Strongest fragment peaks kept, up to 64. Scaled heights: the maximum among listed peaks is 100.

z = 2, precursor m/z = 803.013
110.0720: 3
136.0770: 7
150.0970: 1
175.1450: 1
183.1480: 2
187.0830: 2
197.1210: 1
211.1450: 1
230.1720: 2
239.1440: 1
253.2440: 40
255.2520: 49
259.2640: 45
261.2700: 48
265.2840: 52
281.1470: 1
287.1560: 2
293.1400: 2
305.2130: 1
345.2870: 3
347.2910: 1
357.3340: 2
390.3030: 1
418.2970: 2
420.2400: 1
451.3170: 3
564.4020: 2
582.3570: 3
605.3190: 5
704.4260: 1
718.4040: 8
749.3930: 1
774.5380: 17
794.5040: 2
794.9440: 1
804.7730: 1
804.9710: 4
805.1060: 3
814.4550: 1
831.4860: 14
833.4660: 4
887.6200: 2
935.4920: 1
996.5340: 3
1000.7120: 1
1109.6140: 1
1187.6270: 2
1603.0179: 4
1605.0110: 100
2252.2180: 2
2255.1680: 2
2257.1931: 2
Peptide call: (tmtpro)-NGELLPILK(tmtpro) [leaning]
Observed mass: 1604.011 Da
Peak labels: tag ion (305.21), y1 (451.32), y2 (564.40), b3 (605.32), b4 (718.40), y4 (774.54), precursor-NH3 2+ (794.50), b5-NH3 (814.46), b5 (831.49), y5 (887.62), y6 (1000.71), precursor (1605.01)

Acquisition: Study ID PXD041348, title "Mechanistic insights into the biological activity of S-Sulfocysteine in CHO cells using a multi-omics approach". Sample source (organism): Cricetulus griseus. Cleavage enzyme: trypsin. The peptides were measured on timsTOF Pro.